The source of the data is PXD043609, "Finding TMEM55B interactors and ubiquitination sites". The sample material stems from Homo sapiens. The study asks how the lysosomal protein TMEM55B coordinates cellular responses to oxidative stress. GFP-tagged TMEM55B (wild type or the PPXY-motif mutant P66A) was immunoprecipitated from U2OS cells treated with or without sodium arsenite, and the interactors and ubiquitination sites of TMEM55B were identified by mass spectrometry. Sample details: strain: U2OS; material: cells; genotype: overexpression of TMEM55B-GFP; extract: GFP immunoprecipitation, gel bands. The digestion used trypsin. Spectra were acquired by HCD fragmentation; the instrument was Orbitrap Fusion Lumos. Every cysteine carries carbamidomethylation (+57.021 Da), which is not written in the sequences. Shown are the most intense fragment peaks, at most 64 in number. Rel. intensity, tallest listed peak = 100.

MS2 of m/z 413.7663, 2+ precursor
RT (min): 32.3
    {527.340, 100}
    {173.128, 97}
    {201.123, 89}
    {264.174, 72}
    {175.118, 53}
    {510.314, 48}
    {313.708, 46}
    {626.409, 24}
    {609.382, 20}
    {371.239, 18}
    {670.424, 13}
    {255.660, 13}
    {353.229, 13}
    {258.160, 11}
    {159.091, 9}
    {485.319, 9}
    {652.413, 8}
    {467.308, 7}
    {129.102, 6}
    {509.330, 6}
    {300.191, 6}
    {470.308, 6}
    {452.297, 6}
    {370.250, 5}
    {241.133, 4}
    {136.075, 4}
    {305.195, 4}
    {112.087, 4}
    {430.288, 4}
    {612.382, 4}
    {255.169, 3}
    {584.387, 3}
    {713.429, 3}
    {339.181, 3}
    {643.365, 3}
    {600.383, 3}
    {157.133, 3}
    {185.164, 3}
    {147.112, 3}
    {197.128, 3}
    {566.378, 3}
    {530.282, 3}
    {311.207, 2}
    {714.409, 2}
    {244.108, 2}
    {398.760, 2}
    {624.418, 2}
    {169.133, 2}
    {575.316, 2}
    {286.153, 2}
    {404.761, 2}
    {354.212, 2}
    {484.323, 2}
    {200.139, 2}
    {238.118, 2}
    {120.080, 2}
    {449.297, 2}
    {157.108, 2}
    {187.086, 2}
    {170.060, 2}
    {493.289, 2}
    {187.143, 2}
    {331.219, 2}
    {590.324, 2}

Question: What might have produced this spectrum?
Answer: RTLPAIR
Match confidence: fairly confident
Could also be: nothing close

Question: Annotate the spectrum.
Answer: 112.087: Imm-R-NH3, 157.108: y1-H2O, 175.118: y1, 353.229: b3-H2O, 354.212: b3-NH3, 371.239: b3, 404.761: precursor-H2O++, 624.418: a6, 652.413: b6, 670.424: y6

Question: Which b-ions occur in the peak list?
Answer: b3 and b6.

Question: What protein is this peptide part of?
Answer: Formimidoyltransferase-cyclodeaminase (FTCD, O95954), residues 136 to 142.